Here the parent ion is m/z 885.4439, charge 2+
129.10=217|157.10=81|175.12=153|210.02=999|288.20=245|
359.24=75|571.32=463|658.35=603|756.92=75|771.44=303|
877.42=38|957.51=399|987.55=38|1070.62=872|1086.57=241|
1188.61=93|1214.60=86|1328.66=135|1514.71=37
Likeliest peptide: GVVDANQEWLSPDALR
Chance of being right: 99%
Molecular formula: C77H120N22O26
Mass error: -0.7 ppm
Bonds covered: 12 of 15
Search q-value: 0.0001
Protein: Arsenic resistance transcriptional regulator ArsR1 (arsR1, Q88LK1)
Location: 98-113
Species: Pseudomonas putida
Measured neutral mass: 1768.873 Da
Order not shown by the fragments: G1-V2, D4-A5, P12-D13
Assignments: {"129.10": "a2", "157.10": "b2", "175.12": "y1", "288.20": "y2", "359.24": "y3", "571.32": "y5", "658.35": "y6", "771.44": "y7", "957.51": "y8", "1086.57": "y9", "1214.60": "y10", "1328.66": "y11", "1514.71": "y13"}

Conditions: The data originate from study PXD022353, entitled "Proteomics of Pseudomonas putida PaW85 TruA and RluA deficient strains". Sampled organism(s): Pseudomonas putida KT2440. The proteins had been digested by trypsin. Data acquired on LTQ Orbitrap XL.